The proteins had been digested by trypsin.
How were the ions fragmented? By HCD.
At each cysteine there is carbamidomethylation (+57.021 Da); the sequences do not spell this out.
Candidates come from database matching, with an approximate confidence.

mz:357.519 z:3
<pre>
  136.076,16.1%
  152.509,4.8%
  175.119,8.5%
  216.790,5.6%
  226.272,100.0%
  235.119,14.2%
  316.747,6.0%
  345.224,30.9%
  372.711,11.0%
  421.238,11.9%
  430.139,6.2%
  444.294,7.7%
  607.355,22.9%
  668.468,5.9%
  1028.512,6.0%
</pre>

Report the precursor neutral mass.
A neutral mass of 1069.535 Da follows from (m/z − 1.00728) × 3.

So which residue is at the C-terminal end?
Residue: arginine (R).

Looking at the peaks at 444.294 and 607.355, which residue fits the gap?
The residue mass of tyrosine (Y) is 163.063, which matches the gap of 163.061.

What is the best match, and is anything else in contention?
NDPHYVGLR (prob. 0.99)

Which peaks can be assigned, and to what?
175.12: y1, 345.22: y3, 444.29: y4, 607.36: y5, 372.71: y6(2+), 421.24: y7(2+), 235.12: int. PH, 136.08: Imm-Y

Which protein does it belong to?
Malic enzyme (CHLRE_06g268750v5, A0A2K3DN65, Chlamydomonas reinhardtii), residues 267 to 275.

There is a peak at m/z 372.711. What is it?
That's y6(2+) at m/z 372.711, in other words the last 6 residues (HYVGLR), charge 2+.

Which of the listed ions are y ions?
y1, y3, y4, y5, y6 and y7.